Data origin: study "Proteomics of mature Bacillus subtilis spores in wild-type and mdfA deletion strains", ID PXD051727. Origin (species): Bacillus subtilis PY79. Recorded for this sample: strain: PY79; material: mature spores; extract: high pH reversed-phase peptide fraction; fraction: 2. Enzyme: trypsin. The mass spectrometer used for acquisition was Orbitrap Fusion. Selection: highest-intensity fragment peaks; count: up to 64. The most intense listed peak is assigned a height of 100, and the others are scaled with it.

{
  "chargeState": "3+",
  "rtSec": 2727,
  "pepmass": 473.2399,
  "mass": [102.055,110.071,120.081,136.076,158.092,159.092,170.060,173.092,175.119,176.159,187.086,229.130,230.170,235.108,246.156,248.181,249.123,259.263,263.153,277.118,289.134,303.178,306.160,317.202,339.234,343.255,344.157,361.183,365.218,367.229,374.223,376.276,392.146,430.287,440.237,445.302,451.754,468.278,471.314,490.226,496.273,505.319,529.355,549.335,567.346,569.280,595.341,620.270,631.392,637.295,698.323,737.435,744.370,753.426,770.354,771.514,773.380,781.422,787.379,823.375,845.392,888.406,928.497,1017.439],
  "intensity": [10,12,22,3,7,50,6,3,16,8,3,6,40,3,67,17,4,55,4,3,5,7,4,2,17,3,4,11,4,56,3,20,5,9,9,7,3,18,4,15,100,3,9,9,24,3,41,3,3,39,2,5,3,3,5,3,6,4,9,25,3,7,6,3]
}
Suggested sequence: (tmt)-HEVWFEDAR (prob. 99%)
PTMs: a TMT 6/10/11-plex tag on the N-terminus
Chemical formula: C62[13C]4H93N16[15N]O18
Matched intensity: 70%
Backbone bonds with an ion: 8 of 8
Observed mass: 1416.698 Da
Stretches of unproven order: none
Identified fragments:
m/z 496.273: b2
m/z 246.156: y2
m/z 367.229: b1
m/z 159.092: immonium W
m/z 595.341: b3
m/z 230.170: whole tag
m/z 637.295: y5
m/z 823.375: y6
m/z 567.346: a3
m/z 120.081: immonium F
m/z 468.278: a2
m/z 339.234: a1
m/z 175.119: y1
m/z 490.226: y4
m/z 110.071: immonium H
m/z 361.183: y3
m/z 102.055: immonium E
m/z 158.092: y1-NH3
m/z 229.130: y2-NH3
m/z 928.497: b5
m/z 392.146: FED internal
m/z 781.422: b4
m/z 249.123: FE-CO internal
m/z 344.157: y3-NH3
m/z 753.426: a4
m/z 620.270: y5-NH3
m/z 277.118: FE internal